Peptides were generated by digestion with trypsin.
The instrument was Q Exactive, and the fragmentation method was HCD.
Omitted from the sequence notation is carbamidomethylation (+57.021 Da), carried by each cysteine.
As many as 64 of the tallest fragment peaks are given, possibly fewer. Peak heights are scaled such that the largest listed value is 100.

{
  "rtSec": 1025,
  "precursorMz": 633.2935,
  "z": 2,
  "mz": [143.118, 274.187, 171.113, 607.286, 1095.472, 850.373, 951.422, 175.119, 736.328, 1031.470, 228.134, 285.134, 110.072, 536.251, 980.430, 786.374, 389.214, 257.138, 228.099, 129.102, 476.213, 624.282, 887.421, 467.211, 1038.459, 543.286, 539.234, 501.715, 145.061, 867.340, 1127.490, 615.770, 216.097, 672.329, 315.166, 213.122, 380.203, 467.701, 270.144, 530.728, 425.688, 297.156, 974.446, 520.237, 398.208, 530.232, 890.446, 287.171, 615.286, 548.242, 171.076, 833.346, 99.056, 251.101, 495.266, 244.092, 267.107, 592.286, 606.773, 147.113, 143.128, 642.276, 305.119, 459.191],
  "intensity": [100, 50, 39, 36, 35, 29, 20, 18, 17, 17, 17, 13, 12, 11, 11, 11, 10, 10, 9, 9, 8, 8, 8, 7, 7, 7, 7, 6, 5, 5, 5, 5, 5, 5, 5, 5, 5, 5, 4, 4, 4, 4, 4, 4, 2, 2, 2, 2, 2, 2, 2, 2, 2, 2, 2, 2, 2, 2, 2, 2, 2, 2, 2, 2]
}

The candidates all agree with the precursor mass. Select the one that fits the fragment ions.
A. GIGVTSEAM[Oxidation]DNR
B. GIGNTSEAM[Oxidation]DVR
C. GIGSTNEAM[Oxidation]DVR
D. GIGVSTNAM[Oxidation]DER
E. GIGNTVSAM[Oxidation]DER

C - GIGSTNEAM[Oxidation]DVR. Compare the matched b and y ions: 6 for A, 11 for B, 16 for C, 6 for D and 6 for E.

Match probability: 0.99
Peak assignments: y1 +R = 175.119, y2 +V = 274.187, y3 +D = 389.214, y4 +M[Oxidation] = 536.251, y5 +A = 607.286, y6 +E = 736.328, y7 +N = 850.373, y7(2+) = 425.688, y8 +T = 951.422, y8(2+) = 476.213, y9 +S = 1038.459, y10 +G = 1095.472, y10(2+) = 548.242, b2 +GI = 171.113, b3 +G = 228.134, b4 +S = 315.166, y5-CH4SO = 543.286, y6-CH4SO = 672.329, y7-CH4SO = 786.374, y7-NH3 = 833.346, y8-CH4SO = 887.421, y8-H2O(2+) = 467.211, y8-NH3(2+) = 467.701, y10-CH4SO = 1031.470, y10-H2O(2+) = 539.234, b4-H2O = 297.156, b5-H2O = 398.208, b7-NH3 = 642.276, a2 = 143.118, a4 = 287.171, parent-H2O(2+) = 624.282, int. GS = 145.061, int. TN = 216.097, int. NE = 244.092